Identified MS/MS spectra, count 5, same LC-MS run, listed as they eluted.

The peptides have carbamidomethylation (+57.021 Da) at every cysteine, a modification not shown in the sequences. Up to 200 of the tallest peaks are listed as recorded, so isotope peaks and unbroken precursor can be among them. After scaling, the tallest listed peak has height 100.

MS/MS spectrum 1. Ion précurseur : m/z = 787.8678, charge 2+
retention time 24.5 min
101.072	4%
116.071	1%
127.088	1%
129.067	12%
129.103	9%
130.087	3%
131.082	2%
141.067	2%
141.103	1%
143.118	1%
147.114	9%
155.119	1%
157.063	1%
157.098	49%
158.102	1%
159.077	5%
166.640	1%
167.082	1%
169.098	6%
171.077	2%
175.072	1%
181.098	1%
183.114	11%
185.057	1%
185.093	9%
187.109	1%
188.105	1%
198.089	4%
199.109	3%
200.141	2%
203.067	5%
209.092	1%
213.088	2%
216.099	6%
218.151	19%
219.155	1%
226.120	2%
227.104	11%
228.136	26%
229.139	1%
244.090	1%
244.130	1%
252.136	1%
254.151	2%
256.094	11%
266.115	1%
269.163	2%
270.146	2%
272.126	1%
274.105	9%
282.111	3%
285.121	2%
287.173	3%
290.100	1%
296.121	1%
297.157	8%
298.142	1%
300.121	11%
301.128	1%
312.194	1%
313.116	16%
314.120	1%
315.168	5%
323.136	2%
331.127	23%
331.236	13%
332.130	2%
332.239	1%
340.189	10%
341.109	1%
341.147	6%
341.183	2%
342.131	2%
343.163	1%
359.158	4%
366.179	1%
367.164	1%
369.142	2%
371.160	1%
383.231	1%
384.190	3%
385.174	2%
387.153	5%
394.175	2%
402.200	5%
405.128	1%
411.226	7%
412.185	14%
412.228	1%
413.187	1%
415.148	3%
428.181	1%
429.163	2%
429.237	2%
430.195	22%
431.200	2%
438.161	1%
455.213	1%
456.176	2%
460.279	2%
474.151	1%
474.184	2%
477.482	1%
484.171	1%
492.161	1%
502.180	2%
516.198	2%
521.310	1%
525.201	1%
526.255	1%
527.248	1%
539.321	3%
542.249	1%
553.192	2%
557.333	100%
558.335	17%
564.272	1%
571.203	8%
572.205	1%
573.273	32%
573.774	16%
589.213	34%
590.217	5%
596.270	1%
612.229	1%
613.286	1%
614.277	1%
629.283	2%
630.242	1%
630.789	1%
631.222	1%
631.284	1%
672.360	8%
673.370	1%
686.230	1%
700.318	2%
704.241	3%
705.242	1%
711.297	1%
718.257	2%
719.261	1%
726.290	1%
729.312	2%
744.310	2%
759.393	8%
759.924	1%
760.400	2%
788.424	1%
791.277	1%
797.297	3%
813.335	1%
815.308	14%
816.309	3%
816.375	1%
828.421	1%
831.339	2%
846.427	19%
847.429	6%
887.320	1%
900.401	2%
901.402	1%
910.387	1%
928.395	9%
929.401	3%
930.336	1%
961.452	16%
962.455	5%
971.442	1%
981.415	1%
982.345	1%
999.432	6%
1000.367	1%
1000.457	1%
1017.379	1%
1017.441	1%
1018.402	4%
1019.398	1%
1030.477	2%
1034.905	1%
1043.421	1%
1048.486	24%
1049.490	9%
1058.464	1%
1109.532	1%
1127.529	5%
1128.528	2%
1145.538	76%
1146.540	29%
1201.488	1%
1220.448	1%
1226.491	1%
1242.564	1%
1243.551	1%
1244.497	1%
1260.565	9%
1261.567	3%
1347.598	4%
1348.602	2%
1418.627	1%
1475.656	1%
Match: VGASDPSDSSDPQ[+0.9840]IAK - high, 99%
Modified residues: deamidation on Q13; Elemental formula: C64H103N17O29; Explained intensity: 80%; Protein match: Titin (TTN, Q8WZ42); Protein positions: 27090-27105; Stretches of unproven order: none
Labelled peaks: 557.333: y5 | 1145.538: y11 | 157.098: b2 | 589.213: PSDSSD internal | 573.273: y11^2+ | 1146.540: y11 isotope | 228.136: b3 | 1048.486: y10 | 331.127: GASD internal | 430.195: b5 | 846.427: y8 | 218.151: y2 | 558.335: y5 isotope | 961.452: y9 | 573.774: y11^2+ isotope | 412.185: b5-H2O | 331.236: y3 | 129.067: GA internal | 227.104: PQ[+0.9840] internal | 256.094: ASD-H2O internal | 300.121: SDP internal | 340.189: PQ[+0.9840]I internal | 129.103: a2 | 274.105: ASD internal | 185.093: PS internal | 1260.565: y12 | 147.114: y1 | 1049.490: y10 isotope | 759.393: y7 | 297.157: b4-H2O | 672.360: y6 | 411.226: PQ[+0.9840]IA internal | 216.099: GAS internal | 847.429: y8 isotope | 315.168: b4 | 1127.529: y11-H2O | 203.067: SD internal | 159.077: AS internal | 387.153: SDPS internal | 590.217: PSDSSD internal isotope | 402.200: a5 | 962.455: y9 isotope | 1347.598: y13 | 198.089: GAS-H2O internal | 101.072: GA-CO internal | 1018.402: b11 | 287.173: a4 | 282.111: SDP-H2O internal | 130.087: y1-NH3 | 1261.567: y12 isotope | 415.148: DPSD internal | 199.109: PQ[+0.9840]-CO internal | 342.131: DPQ[+0.9840] internal | 200.141: a3 | 474.184: PSDSS internal | 460.279: y4 | 131.082: AS-CO internal | 213.088: DP internal | 1128.528: y11-H2O isotope | 1030.477: y10-H2O | 1348.602: y13 isotope | 332.130: GASD internal isotope | 760.400: y7 isotope | 431.200: b5 isotope | 729.312: b8 | 141.067: AS-H2O internal | 429.163: SDPQ[+0.9840] internal | 167.082: PS-H2O internal | 405.128: DSSD internal | 564.272: y11-H2O^2+ | 1475.656: y15 | 175.072: SS internal | 229.139: b3 isotope | 158.102: b2 isotope | 1244.497: b13 | 630.789: y12^2+ | 157.063: SS-H2O internal | 290.100: SDS internal | 828.421: y8-H2O | 455.213: DPQ[+0.9840]I internal | 371.160: ASDP internal | 413.187: b5-H2O isotope | 1418.627: y14 | 614.277: b7 | 1019.398: b11 isotope | 219.155: y2 isotope | 596.270: b7-H2O | 332.239: y3 isotope | 631.284: y12^2+ isotope | 1226.491: b13-H2O | 1242.564: y12-H2O | 711.297: b8-H2O | 527.248: b6 | 412.228: PQ[+0.9840]IA internal isotope | 185.057: SD-H2O internal

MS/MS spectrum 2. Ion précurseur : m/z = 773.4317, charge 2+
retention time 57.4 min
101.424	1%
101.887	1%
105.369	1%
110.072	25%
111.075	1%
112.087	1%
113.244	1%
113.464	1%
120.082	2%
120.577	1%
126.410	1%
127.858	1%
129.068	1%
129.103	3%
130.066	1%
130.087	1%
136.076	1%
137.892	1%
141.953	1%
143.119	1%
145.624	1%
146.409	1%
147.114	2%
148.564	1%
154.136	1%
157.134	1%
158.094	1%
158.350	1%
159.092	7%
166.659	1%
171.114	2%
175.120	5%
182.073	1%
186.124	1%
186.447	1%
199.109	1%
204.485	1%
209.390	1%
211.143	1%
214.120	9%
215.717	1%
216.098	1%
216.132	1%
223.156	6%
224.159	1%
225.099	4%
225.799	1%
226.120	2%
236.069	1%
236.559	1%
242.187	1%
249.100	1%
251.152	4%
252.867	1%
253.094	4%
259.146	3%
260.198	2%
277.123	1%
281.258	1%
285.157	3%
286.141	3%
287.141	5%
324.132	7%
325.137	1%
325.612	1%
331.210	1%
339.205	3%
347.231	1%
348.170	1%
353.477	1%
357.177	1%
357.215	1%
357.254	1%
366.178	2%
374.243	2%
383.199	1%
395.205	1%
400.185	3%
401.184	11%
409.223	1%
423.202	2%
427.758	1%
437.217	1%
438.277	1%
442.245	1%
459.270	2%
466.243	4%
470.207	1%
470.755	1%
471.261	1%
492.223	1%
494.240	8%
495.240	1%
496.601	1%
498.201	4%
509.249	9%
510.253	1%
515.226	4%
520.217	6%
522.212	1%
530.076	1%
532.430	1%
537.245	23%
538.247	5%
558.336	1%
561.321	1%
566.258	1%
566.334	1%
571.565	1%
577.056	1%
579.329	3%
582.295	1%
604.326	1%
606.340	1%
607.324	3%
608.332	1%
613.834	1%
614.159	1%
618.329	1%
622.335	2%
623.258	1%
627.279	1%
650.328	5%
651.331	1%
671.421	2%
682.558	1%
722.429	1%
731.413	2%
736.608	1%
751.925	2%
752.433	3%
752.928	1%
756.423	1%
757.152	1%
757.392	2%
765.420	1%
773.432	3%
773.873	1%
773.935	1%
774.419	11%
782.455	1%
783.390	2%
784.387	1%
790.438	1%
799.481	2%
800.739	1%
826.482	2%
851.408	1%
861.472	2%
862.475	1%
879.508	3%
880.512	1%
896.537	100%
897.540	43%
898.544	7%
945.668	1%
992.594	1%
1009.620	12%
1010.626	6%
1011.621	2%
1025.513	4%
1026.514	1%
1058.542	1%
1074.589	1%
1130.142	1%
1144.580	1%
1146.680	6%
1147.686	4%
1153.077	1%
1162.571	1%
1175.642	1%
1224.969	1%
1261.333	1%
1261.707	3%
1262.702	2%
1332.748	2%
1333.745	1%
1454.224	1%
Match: [+43.0058]-AVADHIPQLVQGVR - high, 99%
Modified residues: carbamylation on the N-terminus; Elemental formula: C67H112N22O20; Explained intensity: 67%; Protein match: Talin-2 (TLN2, Q9Y4G6); Protein positions: 960-973; Stretches of unproven order: A1-V2, G12-V13
Labelled peaks: 896.537: y8 | 897.540: y8 isotope | 110.072: immonium H | 537.245: b5 | 1009.620: y9 | 214.120: b2 | 509.249: a5 | 324.132: ADH internal | 898.544: y8 2nd isotope | 223.156: HI-CO internal | 1010.626: y9 isotope | 1146.680: y10 | 538.247: b5 isotope | 650.328: b6 | 175.120: y1 | 251.152: HI internal | 253.094: DH internal | 1147.686: y10 isotope | 225.099: DH-CO internal | 339.205: IPQ internal | 286.141: VAD internal | 400.185: b4 | 879.508: y8-NH3 | 1261.707: y11 | 285.157: b3 | 773.432: parent^2+ | 459.270: y4 | 1332.748: y12 | 671.421: y6 | 366.178: DHI internal | 423.202: VADH internal | 622.335: a6 | 171.114: VA internal | 226.120: PQ internal | 799.481: y7 | 1011.621: y9 2nd isotope | 1262.702: y11 isotope | 558.336: y5 | 1333.745: y12 isotope | 880.512: y8-NH3 isotope | 773.935: parent^2+ isotope | 510.253: a5 isotope | 651.331: b6 isotope | 325.137: ADH internal isotope | 186.124: a2 | 437.217: ADHI internal | 143.119: VA-CO internal | 158.094: y1-NH3 | 111.075: immonium H isotope | 331.210: y3 | 992.594: y9-NH3 | 566.334: PQLVQ internal | 112.087: immonium R-NH3 | 442.245: y4-NH3 | 211.143: IP internal | 224.159: HI-CO internal isotope | 782.455: y7-NH3

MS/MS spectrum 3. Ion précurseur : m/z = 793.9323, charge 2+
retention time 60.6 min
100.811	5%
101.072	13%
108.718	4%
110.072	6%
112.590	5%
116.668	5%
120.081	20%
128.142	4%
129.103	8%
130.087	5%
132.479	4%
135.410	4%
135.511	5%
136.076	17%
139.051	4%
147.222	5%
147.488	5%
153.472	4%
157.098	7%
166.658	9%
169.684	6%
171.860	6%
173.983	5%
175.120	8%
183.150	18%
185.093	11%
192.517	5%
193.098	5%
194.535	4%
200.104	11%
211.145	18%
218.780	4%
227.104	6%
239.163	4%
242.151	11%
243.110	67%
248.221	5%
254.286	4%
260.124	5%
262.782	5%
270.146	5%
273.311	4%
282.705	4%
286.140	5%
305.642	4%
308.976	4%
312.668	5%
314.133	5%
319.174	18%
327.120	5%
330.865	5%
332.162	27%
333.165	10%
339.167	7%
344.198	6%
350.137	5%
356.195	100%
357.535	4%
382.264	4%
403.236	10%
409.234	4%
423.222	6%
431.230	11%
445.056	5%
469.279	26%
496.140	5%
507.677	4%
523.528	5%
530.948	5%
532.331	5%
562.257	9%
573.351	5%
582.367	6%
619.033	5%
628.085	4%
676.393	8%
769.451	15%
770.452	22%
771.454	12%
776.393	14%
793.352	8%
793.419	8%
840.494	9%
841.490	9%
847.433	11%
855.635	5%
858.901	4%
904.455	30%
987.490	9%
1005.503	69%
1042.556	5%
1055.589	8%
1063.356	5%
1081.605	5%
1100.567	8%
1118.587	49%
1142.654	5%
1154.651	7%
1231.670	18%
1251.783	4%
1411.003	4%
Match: [+43.0058]-AQLLITGATLQDSGR - high, 99%
Modified residues: carbamylation on the N-terminus; Elemental formula: C66H115N21O24; Explained intensity: 45%; Protein match: Obscurin (OBSCN, Q5VST9); Protein positions: 3150-3164; Stretches of unproven order: A1-Q2, T9-L10, Q11-D12, S13-G14
Labelled peaks: 356.195: b3 | 1005.503: y10 | 243.110: b2 | 1118.587: y11 | 904.455: y9 | 469.279: b4 | 319.174: y3 | 1231.670: y12 | 776.393: y7 | 101.072: immonium Q | 847.433: y8 | 242.151: QL internal | 987.490: y10-H2O | 562.257: y5 | 175.120: y1 | 1100.567: y11-H2O | 339.167: b3-NH3 | 582.367: b5

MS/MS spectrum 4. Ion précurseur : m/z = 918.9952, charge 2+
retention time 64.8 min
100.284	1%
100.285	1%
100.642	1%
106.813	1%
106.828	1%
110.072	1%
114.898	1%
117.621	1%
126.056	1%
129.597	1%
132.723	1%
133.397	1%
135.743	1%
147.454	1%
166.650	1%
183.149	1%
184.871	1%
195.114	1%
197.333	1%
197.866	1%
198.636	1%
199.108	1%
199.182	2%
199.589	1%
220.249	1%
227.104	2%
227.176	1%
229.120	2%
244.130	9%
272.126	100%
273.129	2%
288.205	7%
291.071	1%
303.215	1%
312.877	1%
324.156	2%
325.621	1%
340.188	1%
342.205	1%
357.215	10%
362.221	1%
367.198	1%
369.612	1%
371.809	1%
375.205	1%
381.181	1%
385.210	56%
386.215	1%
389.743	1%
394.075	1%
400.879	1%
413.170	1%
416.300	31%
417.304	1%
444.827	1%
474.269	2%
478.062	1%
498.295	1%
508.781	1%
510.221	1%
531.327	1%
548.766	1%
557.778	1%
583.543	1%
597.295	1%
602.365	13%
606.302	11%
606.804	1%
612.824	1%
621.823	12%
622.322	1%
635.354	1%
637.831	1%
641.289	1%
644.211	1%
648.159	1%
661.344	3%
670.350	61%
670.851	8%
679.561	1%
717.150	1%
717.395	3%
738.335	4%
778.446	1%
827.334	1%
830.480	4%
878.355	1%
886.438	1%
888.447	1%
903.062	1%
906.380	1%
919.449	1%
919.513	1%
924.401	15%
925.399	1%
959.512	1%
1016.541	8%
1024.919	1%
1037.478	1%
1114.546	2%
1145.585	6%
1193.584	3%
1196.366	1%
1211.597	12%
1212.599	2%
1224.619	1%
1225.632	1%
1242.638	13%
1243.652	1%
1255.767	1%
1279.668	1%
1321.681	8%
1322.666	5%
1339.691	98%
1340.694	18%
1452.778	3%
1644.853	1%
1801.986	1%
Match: [+43.0058]-DILIPPEGELDADLRK - high, 99%
Modified residues: carbamylation on the N-terminus; Elemental formula: C80H133N21O28; Explained intensity: 83%; Protein match: Titin (TTN, Q8WZ42); Protein positions: 20613-20628; Stretches of unproven order: D1-I2, R15-K16
Labelled peaks: 272.126: b2 | 1339.691: y12 | 670.350: y12^2+ | 385.210: b3 | 416.300: y3 | 1340.694: y12 isotope | 1242.638: y11 | 602.365: y5 | 621.823: y11^2+ | 357.215: a3 | 244.130: a2 | 1016.541: y9 | 670.851: y12^2+ isotope | 1321.681: y12-H2O | 1145.585: y10 | 1322.666: y12-NH3 | 830.480: y7 | 661.344: y12-H2O^2+ | 1452.778: y13 | 717.395: y6 | 227.104: PE internal | 229.120: LD internal | 273.129: b2 isotope | 324.156: PPE internal | 199.182: IL-CO internal | 386.215: b3 isotope | 199.108: PE-CO internal | 498.295: b4 | 622.322: y11^2+ isotope | 510.221: PPEGE internal | 1243.652: y11 isotope | 417.304: y3 isotope | 413.170: PEGE internal | 227.176: IL internal | 959.512: y8 | 303.215: y2 | 531.327: y4 | 1225.632: y11-H2O isotope | 195.114: PP internal | 367.198: b3-H2O | 381.181: PPEG internal | 1224.619: y11-H2O

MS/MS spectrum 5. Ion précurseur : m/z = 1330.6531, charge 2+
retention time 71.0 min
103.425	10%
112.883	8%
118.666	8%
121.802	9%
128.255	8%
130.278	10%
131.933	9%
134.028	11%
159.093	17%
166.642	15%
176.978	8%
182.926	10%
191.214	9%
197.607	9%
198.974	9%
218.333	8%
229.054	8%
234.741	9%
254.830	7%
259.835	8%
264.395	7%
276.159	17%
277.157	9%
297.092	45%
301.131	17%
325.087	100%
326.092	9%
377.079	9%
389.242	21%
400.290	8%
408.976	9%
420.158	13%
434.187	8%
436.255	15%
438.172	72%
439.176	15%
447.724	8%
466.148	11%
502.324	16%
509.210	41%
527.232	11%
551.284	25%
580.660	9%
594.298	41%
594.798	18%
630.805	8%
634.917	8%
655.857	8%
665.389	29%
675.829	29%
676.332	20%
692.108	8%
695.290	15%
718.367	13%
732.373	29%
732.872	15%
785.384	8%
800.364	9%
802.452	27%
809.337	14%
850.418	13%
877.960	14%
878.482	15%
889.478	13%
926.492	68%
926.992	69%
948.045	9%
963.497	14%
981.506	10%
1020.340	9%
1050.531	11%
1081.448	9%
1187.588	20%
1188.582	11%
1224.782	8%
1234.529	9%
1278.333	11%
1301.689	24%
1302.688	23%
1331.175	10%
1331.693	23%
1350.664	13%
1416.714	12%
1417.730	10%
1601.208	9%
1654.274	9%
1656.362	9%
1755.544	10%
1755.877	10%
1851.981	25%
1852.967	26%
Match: CYLAWN[+0.9840]PPLQDGGANISHYIIEK - fairly high, 90%
Modified residues: deamidation on N6; Elemental formula: C121H178N30O36S; Explained intensity: 28%; Protein match: Titin (TTN, Q8WZ42); Protein positions: 25746-25768; Stretches of unproven order: C1-N6, P8-Q10, G12-I16, E22-K23
Labelled peaks: 926.992: y17^2+ isotope | 926.492: y17^2+ | 665.389: y5 | 802.452: y6 | 551.284: PPLQD internal | 1851.981: y17 | 1301.689: y12 | 1302.688: y12 isotope | 389.242: y3 | 159.093: immonium W | 276.159: y2 | 502.324: y4 | 436.255: PPLQ internal | 877.960: y16^2+ | 809.337: b6 | 889.478: y7 | 1416.714: y13

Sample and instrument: The sample comes from Homo sapiens. Recorded for this sample: clinical group: histologically normal; time: adult; material: heart; extract: basic reversed-phase peptide fractionation; method: basic reversed-phase fractionation, LTQ Orbitrap Velos; fraction: 19. Enzymatic digestion was performed using trypsin. Fragmentation method: HCD.